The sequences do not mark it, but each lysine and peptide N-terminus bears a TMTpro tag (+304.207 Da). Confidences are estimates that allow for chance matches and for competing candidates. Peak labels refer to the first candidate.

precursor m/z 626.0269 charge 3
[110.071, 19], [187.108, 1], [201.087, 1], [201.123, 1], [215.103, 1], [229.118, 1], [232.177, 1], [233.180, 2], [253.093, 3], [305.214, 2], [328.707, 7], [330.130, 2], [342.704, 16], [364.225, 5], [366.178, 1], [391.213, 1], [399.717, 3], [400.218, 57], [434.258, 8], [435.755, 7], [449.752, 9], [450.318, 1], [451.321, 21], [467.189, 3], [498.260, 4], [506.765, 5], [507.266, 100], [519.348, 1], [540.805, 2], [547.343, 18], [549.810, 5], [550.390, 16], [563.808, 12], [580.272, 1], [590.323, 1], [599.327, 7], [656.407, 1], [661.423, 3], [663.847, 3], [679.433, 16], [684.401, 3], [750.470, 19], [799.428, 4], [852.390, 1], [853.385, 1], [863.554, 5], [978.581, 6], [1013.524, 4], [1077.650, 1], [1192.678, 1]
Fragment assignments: y1 (451.321) | y2 (550.390) | y3 (679.433) | y4 (750.470) | y5 (863.554) | y6 (978.581) | y7 (1077.650) | y8 (1192.678) | b1 (434.258) | b2 (547.343) | b3 (684.401) | b3^2 (342.704) | b4 (799.428) | b4^2 (400.218) | b5^2 (449.752) | b6 (1013.524) | b6^2 (507.266) | b7^2 (563.808) | b8^2 (599.327) | b9^2 (663.847) | y3-H2O (661.423) | b4-H2O^2 (391.213) | b6-H2O^2 (498.260) | b8-H2O^2 (590.323) | a2 (519.348) | a3 (656.407) | internal DV-CO (187.108) | internal AE (201.087) | internal DL-CO (201.123) | internal DV (215.103) | internal DL (229.118) | internal HD (253.093) | internal DVD (330.130) | internal LHD (366.178) | internal HDVD (467.189) | H immonium (110.071) | cleaved tag (305.214)
Plausible peptides:
- ELHDVDLAEVK (confidence 99%)
Modifications: only the fixed ones
Monoisotopic mass: 1875.0599 Da
Error: -0.5 ppm
Source protein: Protein NDRG1 (Ndrg1, Q62433)
Organism: Mus musculus
Residues the ladder does not order: none

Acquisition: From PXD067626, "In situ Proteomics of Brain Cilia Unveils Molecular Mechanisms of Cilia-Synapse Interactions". Organism of origin: Mus musculus. Conditions of this sample: extract: streptavidin-enriched biotinylated proteins; fraction: fraction 3. The protease used was trypsin. Precursor fragmentation: HCD.